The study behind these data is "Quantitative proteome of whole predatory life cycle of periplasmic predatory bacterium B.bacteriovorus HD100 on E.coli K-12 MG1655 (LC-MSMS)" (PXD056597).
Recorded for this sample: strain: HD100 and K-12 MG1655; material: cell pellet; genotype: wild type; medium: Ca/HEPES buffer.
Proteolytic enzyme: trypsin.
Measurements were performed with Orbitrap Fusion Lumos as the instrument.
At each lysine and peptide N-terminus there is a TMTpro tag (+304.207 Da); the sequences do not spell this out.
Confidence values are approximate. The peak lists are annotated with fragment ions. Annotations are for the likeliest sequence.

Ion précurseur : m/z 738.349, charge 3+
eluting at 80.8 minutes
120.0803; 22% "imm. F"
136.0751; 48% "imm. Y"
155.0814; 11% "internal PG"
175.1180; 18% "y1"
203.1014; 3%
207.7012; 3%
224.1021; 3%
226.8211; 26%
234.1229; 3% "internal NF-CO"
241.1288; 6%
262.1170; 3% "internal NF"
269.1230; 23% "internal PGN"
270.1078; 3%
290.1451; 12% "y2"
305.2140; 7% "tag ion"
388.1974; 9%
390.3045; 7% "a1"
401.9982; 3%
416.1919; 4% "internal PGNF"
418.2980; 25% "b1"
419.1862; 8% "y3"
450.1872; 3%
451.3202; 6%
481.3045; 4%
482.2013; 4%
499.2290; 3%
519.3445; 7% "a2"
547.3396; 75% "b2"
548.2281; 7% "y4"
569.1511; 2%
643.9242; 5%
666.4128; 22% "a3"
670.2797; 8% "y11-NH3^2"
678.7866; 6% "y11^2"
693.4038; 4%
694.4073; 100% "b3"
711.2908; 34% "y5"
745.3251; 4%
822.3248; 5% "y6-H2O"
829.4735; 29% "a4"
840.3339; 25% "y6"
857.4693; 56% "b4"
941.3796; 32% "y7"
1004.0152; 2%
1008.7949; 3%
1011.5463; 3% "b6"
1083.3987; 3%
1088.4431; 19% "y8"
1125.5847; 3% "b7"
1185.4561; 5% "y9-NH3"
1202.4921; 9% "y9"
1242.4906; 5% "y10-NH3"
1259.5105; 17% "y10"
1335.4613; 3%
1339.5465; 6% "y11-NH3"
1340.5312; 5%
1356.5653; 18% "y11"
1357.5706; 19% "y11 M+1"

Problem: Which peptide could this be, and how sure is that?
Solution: IEFYPGNFTEYEEDR
Chance of being right: 0.99

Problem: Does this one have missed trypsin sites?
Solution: Missed cleavages: none.